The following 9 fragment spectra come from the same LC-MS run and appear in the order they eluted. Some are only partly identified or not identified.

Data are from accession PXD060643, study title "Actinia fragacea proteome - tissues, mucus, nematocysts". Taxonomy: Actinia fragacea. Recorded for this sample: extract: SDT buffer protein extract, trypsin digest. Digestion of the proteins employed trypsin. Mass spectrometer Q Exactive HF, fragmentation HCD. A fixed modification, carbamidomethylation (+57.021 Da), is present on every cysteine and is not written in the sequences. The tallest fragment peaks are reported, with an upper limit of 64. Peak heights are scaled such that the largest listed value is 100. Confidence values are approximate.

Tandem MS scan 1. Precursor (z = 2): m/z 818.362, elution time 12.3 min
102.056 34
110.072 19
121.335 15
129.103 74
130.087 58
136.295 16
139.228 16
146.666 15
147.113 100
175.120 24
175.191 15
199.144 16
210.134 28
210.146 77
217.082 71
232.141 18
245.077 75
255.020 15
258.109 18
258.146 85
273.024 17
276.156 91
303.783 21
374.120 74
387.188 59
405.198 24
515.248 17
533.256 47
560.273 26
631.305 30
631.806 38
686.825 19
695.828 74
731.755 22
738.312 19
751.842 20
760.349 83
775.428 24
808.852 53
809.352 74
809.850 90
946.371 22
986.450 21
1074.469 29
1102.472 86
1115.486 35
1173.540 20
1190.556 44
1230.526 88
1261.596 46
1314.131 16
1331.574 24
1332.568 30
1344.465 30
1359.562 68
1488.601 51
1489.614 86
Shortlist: {"DEEASEREGVQEEK isolated at M+1": "99%"}
Ion assignments:
- y1, 147.113
- y2, 276.156
- prec-NH3²⁺ isotope, 809.850
- b11, 1230.526
- b13 isotope, 1489.614
- b10, 1102.472
- y2-H2O, 258.146
- y13²⁺, 760.349
- b2, 245.077
- y1-H2O, 129.103
- y12²⁺, 695.828
- prec-NH3²⁺, 809.352
- b3, 374.120
- a2, 217.082
- b12, 1359.562
- y3-H2O, 387.188
- y1-NH3, 130.087
- prec-H2O²⁺, 808.852
- b13, 1488.601
- y4, 533.256
- y11, 1261.596
- y10, 1190.556
- y11²⁺ isotope, 631.806
- immonium E, 102.056
- y11²⁺, 631.305
- a12 isotope, 1332.568
- a10, 1074.469
- a12, 1331.574
- y3, 405.198
- b8, 946.371
- y13-NH3²⁺, 751.842
- y10-NH3, 1173.540
- y12-H2O²⁺, 686.825
- internal-QE, 258.109
- y4-H2O, 515.248

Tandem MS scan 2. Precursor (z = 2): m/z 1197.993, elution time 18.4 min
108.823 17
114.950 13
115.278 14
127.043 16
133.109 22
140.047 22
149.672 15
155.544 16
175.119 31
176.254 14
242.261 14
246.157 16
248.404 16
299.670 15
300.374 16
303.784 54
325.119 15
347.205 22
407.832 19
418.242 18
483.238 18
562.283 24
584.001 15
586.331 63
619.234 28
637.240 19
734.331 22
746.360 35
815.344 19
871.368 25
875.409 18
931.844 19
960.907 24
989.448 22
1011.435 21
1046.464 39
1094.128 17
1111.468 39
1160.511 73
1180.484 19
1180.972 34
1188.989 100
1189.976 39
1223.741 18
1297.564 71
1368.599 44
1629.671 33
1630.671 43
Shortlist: {"GDEATYQCTAHNGNECPAATAR isolated at M+1": "90%"}
Ion assignments:
- prec-NH3²⁺, 1188.989
- y11, 1160.511
- y12, 1297.564
- y6, 586.331
- y13, 1368.599
- y15 isotope, 1630.671
- y10, 1046.464
- y20²⁺, 1111.468
- y7, 746.360
- y15, 1629.671
- y1, 175.119
- b6-H2O, 619.234
- y17²⁺, 960.907
- y9, 989.448
- y3, 347.205
- y18²⁺, 1011.435
- y15²⁺, 815.344
- b6, 637.240
- y8, 875.409
- y4, 418.242
- y2, 246.157

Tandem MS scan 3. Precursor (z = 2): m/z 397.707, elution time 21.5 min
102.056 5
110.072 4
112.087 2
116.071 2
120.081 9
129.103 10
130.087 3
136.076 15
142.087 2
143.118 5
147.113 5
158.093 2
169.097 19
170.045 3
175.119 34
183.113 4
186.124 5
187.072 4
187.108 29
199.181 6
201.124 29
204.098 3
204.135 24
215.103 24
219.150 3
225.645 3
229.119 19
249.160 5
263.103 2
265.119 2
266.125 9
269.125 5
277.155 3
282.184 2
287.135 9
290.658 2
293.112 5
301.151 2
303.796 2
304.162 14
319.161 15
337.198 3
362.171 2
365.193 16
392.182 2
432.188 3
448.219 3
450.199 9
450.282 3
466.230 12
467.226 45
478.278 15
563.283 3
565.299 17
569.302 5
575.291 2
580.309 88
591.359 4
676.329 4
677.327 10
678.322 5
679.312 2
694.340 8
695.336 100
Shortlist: {"VEVFDGK isolated at M+1": "90%"}
Ion assignments:
- a2, 201.124
- y2-NH3, 187.108
- y2, 204.135
- b2, 229.119
- y5, 565.299
- y3, 319.161
- y4, 466.230
- y1-H2O, 129.103
- y6-H2O isotope, 677.327
- immonium F, 120.081
- y6, 694.340
- immonium E, 102.056
- y2-H2O, 186.124
- y1, 147.113
- y6-H2O, 676.329
- y1-NH3, 130.087
- y4-H2O, 448.219
- y3-H2O, 301.151
- internal-VFD, 362.171

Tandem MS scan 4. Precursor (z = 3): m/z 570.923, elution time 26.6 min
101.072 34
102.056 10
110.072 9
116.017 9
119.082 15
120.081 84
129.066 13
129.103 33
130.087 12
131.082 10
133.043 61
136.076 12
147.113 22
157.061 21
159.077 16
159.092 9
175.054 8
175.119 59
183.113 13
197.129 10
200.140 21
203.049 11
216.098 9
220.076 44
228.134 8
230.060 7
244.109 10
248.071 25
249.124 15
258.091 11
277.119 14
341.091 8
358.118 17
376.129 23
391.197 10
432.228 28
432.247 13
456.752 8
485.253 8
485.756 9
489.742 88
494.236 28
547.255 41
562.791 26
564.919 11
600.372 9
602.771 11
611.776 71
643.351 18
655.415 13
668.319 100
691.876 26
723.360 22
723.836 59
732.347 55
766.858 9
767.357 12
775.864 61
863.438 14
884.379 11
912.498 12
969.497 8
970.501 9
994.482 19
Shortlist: {"CSQLEDDRNVGFDR": "99%"}
Ion assignments:
- y11²⁺, 668.319
- y8²⁺, 489.742
- immonium F, 120.081
- y10²⁺, 611.776
- y13²⁺, 775.864
- a1, 133.043
- y12-NH3²⁺, 723.836
- y1, 175.119
- y12²⁺, 732.347
- a2, 220.076
- y9²⁺, 547.255
- immonium Q, 101.072
- y7²⁺, 432.228
- y4, 494.236
- b2, 248.071
- b3, 376.129
- b3-H2O, 358.118
- y13-NH3²⁺, 767.357
- y10-H2O²⁺, 602.771
- prec-H2O³⁺, 564.919
- immonium E, 102.056
- y13-H2O²⁺, 766.858
- internal-SQ, 216.098
- b2-H2O, 230.060

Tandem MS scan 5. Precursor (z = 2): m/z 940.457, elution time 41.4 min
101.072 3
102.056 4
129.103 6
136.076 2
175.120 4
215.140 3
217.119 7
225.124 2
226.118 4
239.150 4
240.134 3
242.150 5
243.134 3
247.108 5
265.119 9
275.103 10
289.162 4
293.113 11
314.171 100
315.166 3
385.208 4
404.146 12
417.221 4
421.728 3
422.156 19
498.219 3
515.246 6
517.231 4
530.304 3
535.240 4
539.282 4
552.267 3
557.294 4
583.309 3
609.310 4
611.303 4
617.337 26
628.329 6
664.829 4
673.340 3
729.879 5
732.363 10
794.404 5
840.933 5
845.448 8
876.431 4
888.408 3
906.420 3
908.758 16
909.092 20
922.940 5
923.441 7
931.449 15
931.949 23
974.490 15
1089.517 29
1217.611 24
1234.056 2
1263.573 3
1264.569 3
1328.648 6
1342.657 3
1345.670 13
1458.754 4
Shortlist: unassigned

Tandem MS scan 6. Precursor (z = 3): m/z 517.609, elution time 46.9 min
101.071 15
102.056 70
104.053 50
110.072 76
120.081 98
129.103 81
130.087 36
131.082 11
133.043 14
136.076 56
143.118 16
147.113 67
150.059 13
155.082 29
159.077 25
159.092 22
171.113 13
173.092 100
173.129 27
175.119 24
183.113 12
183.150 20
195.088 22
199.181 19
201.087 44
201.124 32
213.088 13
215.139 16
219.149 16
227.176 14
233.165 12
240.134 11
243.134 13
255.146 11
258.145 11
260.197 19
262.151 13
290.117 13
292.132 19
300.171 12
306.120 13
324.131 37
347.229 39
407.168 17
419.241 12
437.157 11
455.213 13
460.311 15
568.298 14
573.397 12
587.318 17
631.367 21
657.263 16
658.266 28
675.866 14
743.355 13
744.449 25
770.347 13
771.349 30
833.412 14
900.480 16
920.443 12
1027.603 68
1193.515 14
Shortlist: {"AEEGHPDIELISLK": "99%"}
Ion assignments:
- a2, 173.092
- y1-H2O, 129.103
- immonium H, 110.072
- immonium E, 102.056
- y9, 1027.603
- y1, 147.113
- b2, 201.087
- y3, 347.229
- internal-EGH, 324.131
- y1-NH3, 130.087
- y2, 260.197
- internal-GHPD, 407.168
- y4, 460.311
- y12²⁺, 675.866
- internal-PDIEL, 568.298
- internal-EGH-H2O, 306.120
- internal-PDIE, 455.213
- y5, 573.397

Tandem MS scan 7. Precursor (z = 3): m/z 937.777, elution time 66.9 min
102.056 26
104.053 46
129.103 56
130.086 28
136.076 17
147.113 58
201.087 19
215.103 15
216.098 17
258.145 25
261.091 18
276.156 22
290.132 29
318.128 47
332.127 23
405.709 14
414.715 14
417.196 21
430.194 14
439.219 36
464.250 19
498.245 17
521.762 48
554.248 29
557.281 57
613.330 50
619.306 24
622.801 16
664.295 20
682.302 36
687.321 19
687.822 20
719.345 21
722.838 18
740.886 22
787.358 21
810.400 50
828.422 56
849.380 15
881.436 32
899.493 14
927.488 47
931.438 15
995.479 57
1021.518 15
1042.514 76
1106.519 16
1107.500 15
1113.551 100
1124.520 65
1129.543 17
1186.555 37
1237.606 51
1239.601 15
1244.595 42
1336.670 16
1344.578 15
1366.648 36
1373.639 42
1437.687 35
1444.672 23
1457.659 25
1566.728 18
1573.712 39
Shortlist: {"VDAMERTIEDGNNQIEWYRNTQ(deam)K": "45%", "VDAMERTIEDGNNQIEWYRN(deam)TQK": "10%", "VDAMERTIEDGNNQIEWYRNTQK isolated at M+1": "5%", "something unlisted": "40%"}
Ion assignments for the first candidate:
- y18-H2O²⁺, 1124.520
- y1, 147.113
- y1-H2O, 129.103
- y6, 810.400
- immonium M, 104.053
- b14, 1573.712
- y10, 1366.648
- y1-NH3, 130.086
- immonium E, 102.056
- a3, 258.145
- internal-AME, 332.127
- y2, 276.156
- b14²⁺, 787.358
- immonium Y, 136.076
- b2, 215.103
- y6²⁺, 405.709

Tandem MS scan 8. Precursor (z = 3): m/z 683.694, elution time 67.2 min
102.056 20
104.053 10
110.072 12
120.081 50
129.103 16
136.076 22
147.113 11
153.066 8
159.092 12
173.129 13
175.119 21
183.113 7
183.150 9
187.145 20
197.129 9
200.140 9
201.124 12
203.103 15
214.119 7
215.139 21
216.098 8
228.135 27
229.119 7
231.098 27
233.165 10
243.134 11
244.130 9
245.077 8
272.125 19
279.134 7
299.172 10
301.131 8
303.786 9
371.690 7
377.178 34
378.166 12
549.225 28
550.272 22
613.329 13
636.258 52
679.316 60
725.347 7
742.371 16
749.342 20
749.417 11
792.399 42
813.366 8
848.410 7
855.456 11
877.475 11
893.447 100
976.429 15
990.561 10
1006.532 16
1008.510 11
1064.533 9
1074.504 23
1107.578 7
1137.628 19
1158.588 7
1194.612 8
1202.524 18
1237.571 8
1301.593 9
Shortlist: not identified

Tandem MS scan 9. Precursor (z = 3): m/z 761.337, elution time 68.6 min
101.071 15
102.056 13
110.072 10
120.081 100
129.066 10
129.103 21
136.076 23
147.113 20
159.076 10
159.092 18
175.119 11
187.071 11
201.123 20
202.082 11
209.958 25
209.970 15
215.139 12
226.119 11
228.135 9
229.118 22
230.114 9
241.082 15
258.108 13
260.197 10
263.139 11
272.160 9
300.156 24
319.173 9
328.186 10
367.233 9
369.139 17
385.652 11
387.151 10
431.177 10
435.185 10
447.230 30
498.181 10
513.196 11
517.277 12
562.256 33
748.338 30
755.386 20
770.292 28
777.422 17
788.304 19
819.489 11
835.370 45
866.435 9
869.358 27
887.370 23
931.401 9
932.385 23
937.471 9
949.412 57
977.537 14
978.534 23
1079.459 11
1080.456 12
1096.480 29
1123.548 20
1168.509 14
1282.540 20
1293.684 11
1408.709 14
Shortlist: {"QEQEEGSVLDAFNSWDQSGR": "99%"}
Ion assignments:
- immonium F, 120.081
- y8, 949.412
- y7, 835.370
- y5, 562.256
- y4, 447.230
- y6, 748.338
- y9, 1096.480
- b7-H2O, 770.292
- b8-H2O, 869.358
- internal-LDA, 300.156
- y8-NH3, 932.385
- b8, 887.370
- internal-LD, 229.118
- y11, 1282.540
- internal-LD-CO, 201.123
- b7, 788.304
- immonium W, 159.092
- b3-NH3, 369.139
- a1, 101.071
- b2-NH3, 241.082
- b11-H2O, 1168.509
- b2, 258.108
- immonium E, 102.056
- y9-NH3 isotope, 1080.456
- y1, 175.119
- internal-EG, 187.071
- y9-NH3, 1079.459
- internal-NS, 202.082
- internal-EG-CO, 159.076
- internal-VLD, 328.186
- internal-EQE, 387.151
- b4-NH3, 498.181
- a2, 230.114
- y8-H2O, 931.401
- y3, 319.173